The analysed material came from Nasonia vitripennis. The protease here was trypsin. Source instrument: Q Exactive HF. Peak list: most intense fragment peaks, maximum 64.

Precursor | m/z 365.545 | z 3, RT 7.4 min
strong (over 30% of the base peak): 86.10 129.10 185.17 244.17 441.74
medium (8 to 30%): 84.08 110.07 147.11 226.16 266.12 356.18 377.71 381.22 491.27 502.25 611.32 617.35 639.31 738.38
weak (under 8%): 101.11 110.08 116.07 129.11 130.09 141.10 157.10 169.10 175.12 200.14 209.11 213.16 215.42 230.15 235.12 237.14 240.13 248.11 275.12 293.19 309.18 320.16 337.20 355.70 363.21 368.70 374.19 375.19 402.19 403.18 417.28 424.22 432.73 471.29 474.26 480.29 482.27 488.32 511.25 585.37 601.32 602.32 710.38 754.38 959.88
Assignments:
147.11,y1 +K
244.17,y2 +P
381.22,y3 +H
480.29,y4 +V
617.35,y5 +H
309.18,y5++
377.71,y6++ +H
441.74,y8++ +GA
491.27,y9++ +V
213.16,b2 +LV
129.10,y1-H2O
130.09,y1-NH3
226.16,y2-H2O
363.21,y3-H2O
185.17,a2
157.10,VG internal
209.11,AH internal
235.12,HP internal
237.14,HV internal
266.12,GAH internal
275.12,HH internal
374.19,HHV internal
403.18,GAHH internal
511.25,HHVH internal
84.08,immonium K-NH3
86.10,immonium L/I
101.11,immonium K
110.07,immonium H
Peptide candidates:
1) LVGAHHVHPK (prob. 99%)
Molecular formula: C50H79N17O11
Theoretical neutral mass: 1093.6145 Da
Bond coverage: 8 of 9
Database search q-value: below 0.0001